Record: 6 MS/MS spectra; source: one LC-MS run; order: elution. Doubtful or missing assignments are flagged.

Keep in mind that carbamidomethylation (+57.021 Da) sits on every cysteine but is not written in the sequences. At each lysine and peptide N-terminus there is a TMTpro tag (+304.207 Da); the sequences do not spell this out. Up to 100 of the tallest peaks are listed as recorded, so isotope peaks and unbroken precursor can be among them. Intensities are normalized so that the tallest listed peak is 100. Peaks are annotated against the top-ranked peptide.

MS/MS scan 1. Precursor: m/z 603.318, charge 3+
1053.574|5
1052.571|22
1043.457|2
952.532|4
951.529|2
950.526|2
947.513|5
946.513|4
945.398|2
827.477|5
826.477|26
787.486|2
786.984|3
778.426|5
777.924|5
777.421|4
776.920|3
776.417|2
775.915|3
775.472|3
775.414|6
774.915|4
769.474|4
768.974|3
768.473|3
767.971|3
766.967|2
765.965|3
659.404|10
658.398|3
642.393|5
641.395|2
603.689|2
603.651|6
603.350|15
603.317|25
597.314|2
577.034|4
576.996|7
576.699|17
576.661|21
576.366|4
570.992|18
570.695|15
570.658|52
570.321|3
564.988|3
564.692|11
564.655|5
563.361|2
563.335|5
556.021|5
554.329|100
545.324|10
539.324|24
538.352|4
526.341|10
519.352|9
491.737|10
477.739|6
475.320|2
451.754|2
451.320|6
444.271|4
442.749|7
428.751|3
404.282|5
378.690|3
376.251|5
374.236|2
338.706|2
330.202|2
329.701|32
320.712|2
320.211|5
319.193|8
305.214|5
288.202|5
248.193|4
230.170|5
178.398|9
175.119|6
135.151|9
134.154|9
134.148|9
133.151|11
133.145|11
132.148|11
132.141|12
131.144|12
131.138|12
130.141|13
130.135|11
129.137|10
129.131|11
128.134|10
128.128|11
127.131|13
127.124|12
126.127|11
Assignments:
- y1 +R, 175.119
- y6, 642.393
- y8 +PS, 826.477
- y10 +PE, 1052.571
- b3++ +RQS(ph), 378.690
- b5++ +PE, 491.737
- b3-H3PO4, 658.398
- b3-H3PO4++, 329.701
- b5-H3PO4++, 442.749
- p-H3PO4+++, 570.658
- p-H2O+++, 597.314
- p+++, 603.317
- cleaved tag, 305.214
- reporter ion, 126.127
- reporter ion, 127.124
- reporter ion, 127.131
- reporter ion, 128.128
- reporter ion, 128.134
- reporter ion, 129.131
- reporter ion, 129.137
- reporter ion, 130.135
- reporter ion, 130.141
- reporter ion, 131.138
- reporter ion, 131.144
- reporter ion, 132.141
- reporter ion, 132.148
- reporter ion, 133.145
- reporter ion, 133.151
- reporter ion, 134.148
- reporter ion, 134.154
- reporter ion, 135.151
- b3-H3PO4++ M+1, 330.202
- p-H3PO4+++ M+1, 570.992
- p+++ M+1, 603.651
- y8 M+1, 827.477
- y10 M+1, 1053.574
Candidates:
  RQS(ph)PEPSPVTLGR | 99%
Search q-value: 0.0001
Taxon: Homo sapiens
Observed mass: 1806.932 Da

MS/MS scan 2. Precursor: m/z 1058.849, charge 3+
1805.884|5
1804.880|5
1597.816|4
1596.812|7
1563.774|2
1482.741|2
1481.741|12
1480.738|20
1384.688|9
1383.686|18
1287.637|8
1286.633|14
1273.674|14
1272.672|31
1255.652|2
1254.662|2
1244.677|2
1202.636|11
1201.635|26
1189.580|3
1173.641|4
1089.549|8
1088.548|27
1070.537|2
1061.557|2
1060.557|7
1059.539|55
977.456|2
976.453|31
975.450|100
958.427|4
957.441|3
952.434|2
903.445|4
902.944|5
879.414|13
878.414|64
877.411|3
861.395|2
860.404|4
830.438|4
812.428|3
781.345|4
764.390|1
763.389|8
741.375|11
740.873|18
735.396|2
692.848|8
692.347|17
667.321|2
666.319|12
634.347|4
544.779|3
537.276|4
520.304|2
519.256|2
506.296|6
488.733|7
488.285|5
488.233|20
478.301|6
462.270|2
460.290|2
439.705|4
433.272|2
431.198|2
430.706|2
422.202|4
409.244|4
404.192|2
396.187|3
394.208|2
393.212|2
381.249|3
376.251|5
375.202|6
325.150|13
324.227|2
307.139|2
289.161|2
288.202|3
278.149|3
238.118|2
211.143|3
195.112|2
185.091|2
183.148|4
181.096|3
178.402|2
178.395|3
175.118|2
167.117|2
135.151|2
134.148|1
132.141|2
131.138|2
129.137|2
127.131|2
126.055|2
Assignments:
- y1 +R, 175.118
- y3 +GG, 289.161
- y5 +TF, 537.276
- y6 +E, 666.319
- y7 +D, 781.345
- y8++ +P, 439.705
- y9 +P, 975.450
- y9++, 488.233
- y11 +TI, 1189.580
- y12 +P, 1286.633
- y13 +P, 1383.686
- y13++, 692.347
- y14 +P, 1480.738
- y14++, 740.873
- b1 +A, 376.251
- b2 +G, 433.272
- b3 +S, 520.304
- b4 +N, 634.347
- b5 +E, 763.389
- b6 +D, 878.414
- b8 +PI, 1088.548
- b9 +L, 1201.635
- b10 +A, 1272.672
- y6-NH3++, 325.150
- y15-H3PO4, 1563.774
- y18-H3PO4, 1804.880
- y18-H3PO4++, 902.944
- b6-H2O, 860.404
- b6-NH3, 861.395
- b8-H2O, 1070.537
- b10-H2O, 1254.662
- b14-H3PO4, 1596.812
- a5, 735.396
- a8, 1060.557
- a9, 1173.641
- a10, 1244.677
- int. PP-CO, 167.117
- int. PI-CO, 183.148
- int. PS, 185.091
- int. PP, 195.112
- int. PI, 211.143
- int. PIL, 324.227
- int. PPPT, 393.212
- int. PPTI, 409.244
- int. PPPTI, 506.296
- reporter ion, 127.131
- reporter ion, 129.137
- reporter ion, 131.138
- reporter ion, 132.141
- reporter ion, 134.148
- reporter ion, 135.151
- y9++ M+1, 488.733
- y6 M+1, 667.321
- y13++ M+1, 692.848
- y14++ M+1, 741.375
- b5 M+1, 764.390
- b6 M+1, 879.414
- y18-H3PO4++ M+1, 903.445
- y9 M+1, 976.453
- y9 M+2, 977.456
- a8 M+1, 1061.557
- b8 M+1, 1089.549
- b9 M+1, 1202.636
- b10 M+1, 1273.674
- y12 M+1, 1287.637
- y13 M+1, 1384.688
- y14 M+1, 1481.741
- y14 M+2, 1482.741
- b14-H3PO4 M+1, 1597.816
- y18-H3PO4 M+1, 1805.884
Candidates:
  AGSNEDPILAPSGT(ph)PPPTIPPDETFGGR | 95%
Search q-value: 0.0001
Taxon: Homo sapiens
Observed mass: 3173.525 Da

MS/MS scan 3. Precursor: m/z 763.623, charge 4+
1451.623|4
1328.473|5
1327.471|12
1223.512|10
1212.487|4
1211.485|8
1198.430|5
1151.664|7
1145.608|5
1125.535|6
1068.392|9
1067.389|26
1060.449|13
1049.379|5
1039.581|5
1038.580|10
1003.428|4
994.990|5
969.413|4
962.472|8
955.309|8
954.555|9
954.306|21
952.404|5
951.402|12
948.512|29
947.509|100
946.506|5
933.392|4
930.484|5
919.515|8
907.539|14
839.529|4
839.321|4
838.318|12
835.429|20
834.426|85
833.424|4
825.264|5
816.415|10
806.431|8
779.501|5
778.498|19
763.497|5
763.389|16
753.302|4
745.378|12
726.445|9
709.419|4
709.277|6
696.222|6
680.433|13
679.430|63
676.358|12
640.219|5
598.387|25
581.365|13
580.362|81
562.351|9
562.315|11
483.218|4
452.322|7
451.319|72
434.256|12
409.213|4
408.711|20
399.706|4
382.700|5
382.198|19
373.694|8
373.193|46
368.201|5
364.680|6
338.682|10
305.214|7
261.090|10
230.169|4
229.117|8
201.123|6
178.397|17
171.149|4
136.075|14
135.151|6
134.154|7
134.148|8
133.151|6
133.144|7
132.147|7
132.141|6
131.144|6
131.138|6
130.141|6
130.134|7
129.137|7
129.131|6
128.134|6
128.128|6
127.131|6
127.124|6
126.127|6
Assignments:
- y1 +K, 451.319
- y2 +E, 580.362
- y3 +V, 679.430
- y4 +V, 778.498
- y5 +E, 907.539
- y6 +M, 1038.580
- y7 +L, 1151.664
- b1 +E, 434.256
- b2 +Q, 562.315
- b3 +N, 676.358
- b5 +SA, 834.426
- b6 +L, 947.509
- b8 +PT, 1145.608
- y2-H2O, 562.351
- b4-H2O, 745.378
- b5-H2O, 816.415
- b6-NH3, 930.484
- a5, 806.431
- a6, 919.515
- int. EV-CO, 201.123
- int. EV, 229.117
- int. ME, 261.090
- int. PTSS(ph)QD, 696.222
- cleaved tag, 305.214
- reporter ion, 126.127
- reporter ion, 127.124
- reporter ion, 127.131
- reporter ion, 128.128
- reporter ion, 128.134
- reporter ion, 129.131
- reporter ion, 129.137
- reporter ion, 130.134
- reporter ion, 130.141
- reporter ion, 131.138
- reporter ion, 131.144
- reporter ion, 132.141
- reporter ion, 132.147
- reporter ion, 133.144
- reporter ion, 133.151
- reporter ion, 134.148
- reporter ion, 134.154
- reporter ion, 135.151
- y1 M+1, 452.322
- y2 M+1, 581.365
- y3 M+1, 680.433
- y4 M+1, 779.501
- b5 M+1, 835.429
- b6 M+1, 948.512
- y6 M+1, 1039.581
Candidates:
  EQNSALPTSS(ph)QDEELMEVVEK | 50%
  EQNSALPTS(ph)SQDEELMEVVEK | 45%
Taxon: Homo sapiens
Observed mass: 3050.463 Da

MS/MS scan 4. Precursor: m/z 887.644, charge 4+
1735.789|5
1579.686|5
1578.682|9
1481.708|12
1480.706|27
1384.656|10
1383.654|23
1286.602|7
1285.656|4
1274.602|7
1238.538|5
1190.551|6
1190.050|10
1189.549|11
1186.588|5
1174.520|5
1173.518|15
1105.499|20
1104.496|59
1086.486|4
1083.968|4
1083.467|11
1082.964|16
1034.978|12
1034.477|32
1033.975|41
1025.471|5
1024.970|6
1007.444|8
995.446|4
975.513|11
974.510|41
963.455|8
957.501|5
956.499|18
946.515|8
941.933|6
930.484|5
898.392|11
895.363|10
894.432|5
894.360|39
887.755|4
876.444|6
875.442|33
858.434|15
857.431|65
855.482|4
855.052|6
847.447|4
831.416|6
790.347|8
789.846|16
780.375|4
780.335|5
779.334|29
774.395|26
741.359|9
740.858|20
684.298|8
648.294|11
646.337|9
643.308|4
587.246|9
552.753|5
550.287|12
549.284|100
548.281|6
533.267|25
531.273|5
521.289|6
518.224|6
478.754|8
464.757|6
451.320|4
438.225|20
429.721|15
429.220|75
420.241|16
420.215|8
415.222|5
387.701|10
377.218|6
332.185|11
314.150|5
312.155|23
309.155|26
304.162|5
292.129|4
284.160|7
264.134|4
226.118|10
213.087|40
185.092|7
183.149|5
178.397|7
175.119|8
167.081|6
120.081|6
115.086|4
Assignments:
- y1 +R, 175.119
- y2 +E, 304.162
- y4 +TQ, 533.267
- y5 +D, 648.294
- y6 +M, 779.334
- y7 +D, 894.360
- y8 +I, 1007.444
- y9 +P, 1104.496
- y9++, 552.753
- y13, 1578.682
- y13++, 789.846
- b1 +D, 420.241
- b2 +E, 549.284
- b3 +P, 646.337
- b4 +Q, 774.395
- b5 +T, 875.442
- b6 +V, 974.510
- b8 +PD, 1186.588
- b9 +V, 1285.656
- y9-H2O, 1086.486
- y10-H3PO4, 1173.518
- y11-H3PO4, 1286.602
- y12-H3PO4, 1383.654
- y13-H3PO4, 1480.706
- y13-H3PO4++, 740.858
- y19-H3PO4++, 1082.964
- y22-H3PO4++, 1238.538
- b2-H2O, 531.273
- b5-H2O, 857.431
- b6-H2O, 956.499
- a2, 521.289
- a5, 847.447
- a6, 946.515
- int. PS-H2O, 167.081
- int. PS, 185.092
- int. PD, 213.087
- int. PQ, 226.118
- int. VPS, 284.160
- int. SFG, 292.129
- int. VPD, 312.155
- int. PSFGE, 518.224
- int. PDVPSF, 643.308
- imm. F, 120.081
- b2 M+1, 550.287
- y13-H3PO4++ M+1, 741.359
- y6 M+1, 780.335
- y13++ M+1, 790.347
- b5-H2O M+1, 858.434
- b5 M+1, 876.444
- y7 M+1, 895.363
- b6-H2O M+1, 957.501
- b6 M+1, 975.513
- y19-H3PO4++ M+1, 1083.467
- y19-H3PO4++ M+2, 1083.968
- y9 M+1, 1105.499
- y10-H3PO4 M+1, 1174.520
- y12-H3PO4 M+1, 1384.656
- y13-H3PO4 M+1, 1481.708
- y13 M+1, 1579.686
Candidates:
  DEPQTVPDVPSFGES(ph)PPLS(ph)PIDMDTQER | 65%
  DEPQTVPDVPS(ph)FGESPPLS(ph)PIDMDTQER | 35%
Taxon: Homo sapiens
Observed mass: 3546.547 Da

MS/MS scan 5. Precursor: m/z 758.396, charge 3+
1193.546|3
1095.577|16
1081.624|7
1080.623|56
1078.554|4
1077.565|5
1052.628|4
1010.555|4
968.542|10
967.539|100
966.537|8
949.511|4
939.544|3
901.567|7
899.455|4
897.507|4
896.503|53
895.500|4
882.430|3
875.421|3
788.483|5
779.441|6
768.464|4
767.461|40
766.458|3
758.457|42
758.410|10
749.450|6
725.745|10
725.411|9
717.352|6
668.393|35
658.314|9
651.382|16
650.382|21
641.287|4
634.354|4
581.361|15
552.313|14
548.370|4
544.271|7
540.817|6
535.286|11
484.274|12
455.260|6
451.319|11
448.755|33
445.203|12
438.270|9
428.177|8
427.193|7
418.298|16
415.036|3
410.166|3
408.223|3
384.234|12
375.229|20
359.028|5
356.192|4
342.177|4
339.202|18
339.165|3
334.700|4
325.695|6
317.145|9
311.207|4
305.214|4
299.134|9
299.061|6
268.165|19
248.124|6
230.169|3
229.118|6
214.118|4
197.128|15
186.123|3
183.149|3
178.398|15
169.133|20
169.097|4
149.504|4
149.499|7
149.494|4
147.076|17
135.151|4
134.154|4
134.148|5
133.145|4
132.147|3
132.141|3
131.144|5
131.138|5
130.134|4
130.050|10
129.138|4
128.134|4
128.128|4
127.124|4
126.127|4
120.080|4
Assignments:
- y1 +Q, 147.076
- y2 +T, 248.124
- y11, 1193.546
- b1 +I, 418.298
- b2 +Y, 581.361
- b3 +S, 668.393
- b4 +V, 767.461
- b5 +E, 896.503
- b6 +A, 967.539
- b7 +L, 1080.623
- y3-H3PO4, 317.145
- y4-H3PO4, 445.203
- y5-H3PO4, 544.271
- y6-H3PO4, 658.314
- y9-H3PO4, 899.455
- y11-H3PO4, 1095.577
- b3-H2O, 650.382
- b4-H2O, 749.450
- a6, 939.544
- a7, 1052.628
- int. PV-CO, 169.133
- int. VN-CO, 186.123
- int. PV, 197.128
- int. VN, 214.118
- int. VE, 229.118
- int. PVA, 268.165
- int. PVAA, 339.202
- int. NVQ, 342.177
- int. AAVN, 356.192
- int. PVAAV, 438.270
- int. PVAAVN, 552.313
- cleaved tag, 305.214
- reporter ion, 126.127
- reporter ion, 127.124
- reporter ion, 128.128
- reporter ion, 128.134
- reporter ion, 129.138
- reporter ion, 130.134
- reporter ion, 131.138
- reporter ion, 131.144
- reporter ion, 132.141
- reporter ion, 132.147
- reporter ion, 133.145
- reporter ion, 134.148
- reporter ion, 134.154
- reporter ion, 135.151
- b3-H2O M+1, 651.382
- b4 M+1, 768.464
- b5 M+1, 897.507
- b6 M+1, 968.542
- b7 M+1, 1081.624
Candidates:
  IYSVEALPVAAVNVQS(ph)TQ | 95%
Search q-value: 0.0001
Taxon: Homo sapiens
Observed mass: 2272.166 Da

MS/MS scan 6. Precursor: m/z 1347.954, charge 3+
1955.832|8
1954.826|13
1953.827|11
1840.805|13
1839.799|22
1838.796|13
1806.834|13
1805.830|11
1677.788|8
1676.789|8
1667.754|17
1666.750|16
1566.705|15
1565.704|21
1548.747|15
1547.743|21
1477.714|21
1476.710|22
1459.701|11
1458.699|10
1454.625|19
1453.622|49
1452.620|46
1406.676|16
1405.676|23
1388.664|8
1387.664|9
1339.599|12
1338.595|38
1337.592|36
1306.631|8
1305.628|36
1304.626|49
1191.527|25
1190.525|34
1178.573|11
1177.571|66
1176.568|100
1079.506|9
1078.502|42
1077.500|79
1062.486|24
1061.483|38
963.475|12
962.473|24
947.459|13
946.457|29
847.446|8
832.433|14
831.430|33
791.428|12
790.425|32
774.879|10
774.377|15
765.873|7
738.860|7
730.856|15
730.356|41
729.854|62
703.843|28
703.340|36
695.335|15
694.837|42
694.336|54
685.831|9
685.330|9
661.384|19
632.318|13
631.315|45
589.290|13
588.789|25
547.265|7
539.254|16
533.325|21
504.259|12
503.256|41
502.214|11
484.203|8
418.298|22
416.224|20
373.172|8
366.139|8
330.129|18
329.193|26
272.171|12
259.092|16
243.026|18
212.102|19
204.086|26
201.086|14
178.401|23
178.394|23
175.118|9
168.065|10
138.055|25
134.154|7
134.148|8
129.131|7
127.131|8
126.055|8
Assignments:
- y1 +R, 175.118
- y2 +P, 272.171
- y3 +G, 329.193
- y4 +S, 416.224
- y5 +S, 503.256
- y6 +Q, 631.315
- y8 +TV, 831.430
- y9 +D, 946.457
- y10 +D, 1061.483
- y11 +E, 1190.525
- y12 +F, 1337.592
- y13 +D, 1452.620
- y14 +L, 1565.704
- y15 +T, 1666.750
- y17 +GD, 1838.796
- y18 +D, 1953.827
- b1 +L, 418.298
- b2 +D, 533.325
- b3 +Q, 661.384
- b4 +E, 790.425
- b5 +G, 847.446
- b6 +D, 962.473
- b7 +D, 1077.500
- b8 +V, 1176.568
- b9 +Q, 1304.626
- b10 +T, 1405.676
- b11 +A, 1476.710
- b12 +A, 1547.743
- b13 +E, 1676.789
- b14 +E, 1805.830
- b10-H2O, 1387.664
- b11-H2O, 1458.699
- int. AE, 201.086
- int. EE, 259.092
- int. DDV, 330.129
- int. TAAE, 373.172
- reporter ion, 127.131
- reporter ion, 129.131
- reporter ion, 134.148
- reporter ion, 134.154
- y5 M+1, 504.259
- y6 M+1, 632.318
- b4 M+1, 791.428
- y8 M+1, 832.433
- y9 M+1, 947.459
- b6 M+1, 963.475
- y10 M+1, 1062.486
- b7 M+1, 1078.502
- b7 M+2, 1079.506
- b8 M+1, 1177.571
- b8 M+2, 1178.573
- y11 M+1, 1191.527
- b9 M+1, 1305.628
- b9 M+2, 1306.631
- y12 M+1, 1338.595
- y12 M+2, 1339.599
- b10-H2O M+1, 1388.664
- b10 M+1, 1406.676
- y13 M+1, 1453.622
- y13 M+2, 1454.625
- b11-H2O M+1, 1459.701
- b11 M+1, 1477.714
- b12 M+1, 1548.747
- y14 M+1, 1566.705
- y15 M+1, 1667.754
- b13 M+1, 1677.788
- b14 M+1, 1806.834
- y17 M+1, 1839.799
- y17 M+2, 1840.805
- y18 M+1, 1954.826
- y18 M+2, 1955.832
Candidates:
  LDQEGDDVQTAAEEVLADGDTLDFEDDTVQSSGPR | 99%
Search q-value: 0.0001
Taxon: Homo sapiens
Observed mass: 4040.840 Da

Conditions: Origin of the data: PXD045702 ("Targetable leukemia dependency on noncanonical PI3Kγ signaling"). Sample origin: Homo sapiens. The sample: extract: phosphopeptide enrichment (Fe-NTA). The protease used was trypsin. MS/MS on Orbitrap Fusion Lumos, fragmentation by HCD.